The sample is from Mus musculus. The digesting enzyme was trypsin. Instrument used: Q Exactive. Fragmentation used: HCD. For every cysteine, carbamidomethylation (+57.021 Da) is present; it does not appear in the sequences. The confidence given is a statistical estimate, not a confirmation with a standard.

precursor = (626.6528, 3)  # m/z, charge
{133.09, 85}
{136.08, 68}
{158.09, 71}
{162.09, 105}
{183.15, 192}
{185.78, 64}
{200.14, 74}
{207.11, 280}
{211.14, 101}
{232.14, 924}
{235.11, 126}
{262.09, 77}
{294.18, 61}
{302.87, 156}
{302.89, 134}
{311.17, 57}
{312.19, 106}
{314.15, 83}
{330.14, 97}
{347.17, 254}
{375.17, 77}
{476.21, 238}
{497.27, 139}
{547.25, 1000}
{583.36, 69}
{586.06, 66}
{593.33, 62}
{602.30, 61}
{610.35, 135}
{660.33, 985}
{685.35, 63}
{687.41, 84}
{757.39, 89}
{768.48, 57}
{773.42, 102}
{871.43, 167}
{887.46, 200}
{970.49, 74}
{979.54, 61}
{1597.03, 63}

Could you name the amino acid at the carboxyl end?
The residue is arginine (R).

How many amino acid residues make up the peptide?
Length: 17 residues.

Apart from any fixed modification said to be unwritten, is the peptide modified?
Yes, this peptide has oxidation on M9 and deamidation on N15.

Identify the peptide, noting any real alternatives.
* FSPLTANLM(ox)NLLAEN(deam)GR - 0.98

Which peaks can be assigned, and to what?
547.25	y5
660.33	y6
232.14	y2
207.11	a2
347.17	y3
476.21	y4
887.46	y8
183.15	int PL-28
497.27	int PLTAN
610.35	int PLTANL
235.11	b2
312.19	int PLT
773.42	y7
211.14	int PL
330.14	y3-17
314.15	b3-18
375.17	int NLM(ox)
262.09	int M(ox)N
970.49	y9-64
158.09	y1-17
294.18	int PLT-18

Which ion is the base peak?
Identity of m/z 547.25: y5 - the last 5 residues (AENGR), charge 1+.

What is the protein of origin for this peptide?
ATP synthase peripheral stalk subunit OSCP, mitochondrial (Atp5po, Q9DB20), residues 101 to 117.

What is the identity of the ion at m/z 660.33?
At m/z 660.33: y6, corresponding to the last 6 residues (LAENGR), charge 1+.

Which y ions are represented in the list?
y2, y3, y4, y5, y6, y7 and y8.